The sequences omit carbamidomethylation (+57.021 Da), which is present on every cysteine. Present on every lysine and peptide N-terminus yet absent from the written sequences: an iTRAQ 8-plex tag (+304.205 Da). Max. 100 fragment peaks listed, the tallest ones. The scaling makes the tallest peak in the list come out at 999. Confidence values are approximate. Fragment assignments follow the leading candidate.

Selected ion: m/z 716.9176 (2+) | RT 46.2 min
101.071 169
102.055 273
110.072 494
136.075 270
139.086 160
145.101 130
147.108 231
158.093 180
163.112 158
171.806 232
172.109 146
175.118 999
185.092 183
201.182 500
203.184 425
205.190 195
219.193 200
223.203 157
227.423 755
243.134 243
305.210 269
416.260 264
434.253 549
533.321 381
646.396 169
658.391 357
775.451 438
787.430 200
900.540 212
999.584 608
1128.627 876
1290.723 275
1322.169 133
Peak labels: {"Q immonium": 101.071, "E immonium": 102.055, "y1-NH3": 158.093, "y1": 175.118, "int(LE)": 243.134, "tag ion": 305.210, "y3": 416.260, "b1": 434.253, "b2": 533.321, "y5": 658.391, "b4": 775.451, "y6": 787.430, "y8": 999.584}
Interpretation: EVLELEQLR (99%)
Modified residues: only the fixed ones; Molecular formula: C56[13C]7H109N16[15N]O20; Calculated mass: 1431.8240 Da; Matched intensity: 46%; Backbone bonds with an ion: 6 of 8; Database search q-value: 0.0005; Species: Capra hircus; Measured neutral mass: 1431.821 Da; Stretches of unproven order: L5-E6, Q7-L8

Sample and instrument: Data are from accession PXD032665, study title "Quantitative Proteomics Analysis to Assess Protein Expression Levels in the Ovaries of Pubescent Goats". In terms of species, the sample is from Capra hircus. Conditions of this sample: strain: Anhui white goat; material: ovary; itraq mix: prepubertal and pubertal ovaries. The digestion used trypsin. Mass spectrometer used: Q Exactive HF.